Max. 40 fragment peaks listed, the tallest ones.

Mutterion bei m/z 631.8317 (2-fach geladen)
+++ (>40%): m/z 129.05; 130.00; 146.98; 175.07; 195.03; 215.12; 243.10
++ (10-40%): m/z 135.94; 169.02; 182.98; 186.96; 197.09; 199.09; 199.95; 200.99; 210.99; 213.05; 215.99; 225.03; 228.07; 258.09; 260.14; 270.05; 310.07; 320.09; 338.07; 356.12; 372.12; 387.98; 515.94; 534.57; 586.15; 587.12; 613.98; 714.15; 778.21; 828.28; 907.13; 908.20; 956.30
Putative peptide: ELLEEM[Oxidation]EILK
Reliability: 0.99
Competing matches: none found
Modified residues: oxidation on M6; Calculated monoisotopic mass: 1261.6476 Da; Precursor mass error: +1.0 ppm; Matched intensity: 37%; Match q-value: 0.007; Protein: Serine/threonine-protein kinase MRCK beta (CDC42BPB, Q9Y5S2); Protein positions: 920-929; Taxon: Homo sapiens; Measured neutral mass: 1261.649 Da; Residues whose order the peaks leave open: E1-L2, M6-I8
Peak identities: y1+ (146.98), y2+ (260.14), y6+ (778.21), y7+ (907.13), b2+ (243.10), b3+ (356.12), b5+ (613.98), y1-H2O+ (129.05), b2-H2O+ (225.03), b3-H2O+ (338.07), a2+ (215.12), a5+ (586.15)

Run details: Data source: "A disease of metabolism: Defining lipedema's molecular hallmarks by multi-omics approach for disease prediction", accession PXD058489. The sample was prepared from Homo sapiens. The sample: run type: fraction series; material: subcutaneous adipose tissue; fraction: gel slice 1. Peptides were produced with trypsin as the protease. MS/MS acquired on Orbitrap Fusion Lumos. Fragment m/z values are accurate only to about 0.5.